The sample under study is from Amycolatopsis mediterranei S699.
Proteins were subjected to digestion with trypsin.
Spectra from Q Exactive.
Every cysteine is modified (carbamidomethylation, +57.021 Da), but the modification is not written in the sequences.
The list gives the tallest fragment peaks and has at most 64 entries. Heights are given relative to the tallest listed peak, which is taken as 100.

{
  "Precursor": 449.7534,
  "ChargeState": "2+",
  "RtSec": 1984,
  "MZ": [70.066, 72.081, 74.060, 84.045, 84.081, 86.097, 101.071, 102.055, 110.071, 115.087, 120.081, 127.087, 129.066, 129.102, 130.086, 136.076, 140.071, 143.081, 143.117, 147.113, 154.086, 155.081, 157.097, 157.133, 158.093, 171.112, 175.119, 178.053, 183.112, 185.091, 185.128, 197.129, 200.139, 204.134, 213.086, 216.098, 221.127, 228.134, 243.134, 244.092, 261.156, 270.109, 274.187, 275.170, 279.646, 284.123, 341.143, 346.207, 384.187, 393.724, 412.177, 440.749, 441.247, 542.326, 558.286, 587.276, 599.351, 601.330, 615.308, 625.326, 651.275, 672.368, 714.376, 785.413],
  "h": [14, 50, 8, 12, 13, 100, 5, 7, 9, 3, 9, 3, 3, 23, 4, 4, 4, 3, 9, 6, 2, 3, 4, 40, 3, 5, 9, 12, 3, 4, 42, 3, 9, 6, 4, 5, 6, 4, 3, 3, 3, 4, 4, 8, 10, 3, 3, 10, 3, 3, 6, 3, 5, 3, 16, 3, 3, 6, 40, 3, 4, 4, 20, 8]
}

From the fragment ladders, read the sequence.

Since the precursor at m/z 449.7534 has charge 2+, its neutral mass is 897.492 Da.

y ions, from the C-terminus, starting at water plus a proton (19.018):
y1 147.113: +128.095 = K
y2 204.134: +57.021 = G
y3 275.170: +71.036 = A
y4 346.207: +71.037 = A
y6 558.286: +212.079 = possibly D + P
y7 615.308: +57.022 = G
y8 714.376: +99.068 = V
y9 785.413: +71.037 = A
MH+ exceeds the last y ion by 113.09, corresponding to L/I

Result: LAVG[gap 212.079]AAGK, incomplete where a mass is shown. Any L could be I.

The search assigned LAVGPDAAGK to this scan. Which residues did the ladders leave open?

- PD: calculated 212.080, observed 212.079
The whole peptide comes to 897.492 Da, against 897.492 measured.

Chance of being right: 99%
Ion assignments:
70.066	imm. P
72.081	imm. V
84.081	imm. K-NH3
86.097	imm. L/I
101.071	AG-CO internal
115.087	AA-CO internal
127.087	GP-CO internal
129.066	AG internal
129.102	y1-H2O
130.086	y1-NH3
143.081	AA internal
143.117	AV-CO internal
147.113	y1
155.081	GP internal
157.097	VG internal
157.133	a2
171.112	AV internal
185.091	PD-CO internal
185.128	b2
204.134	y2
213.086	PD internal
228.134	AVG internal
270.109	GPD internal
275.170	y3
279.646	y6^2
284.123	PDA internal
341.143	GPDA internal
346.207	y4
440.749	parent-H2O^2
558.286	y6
615.308	y7
714.376	y8
785.413	y9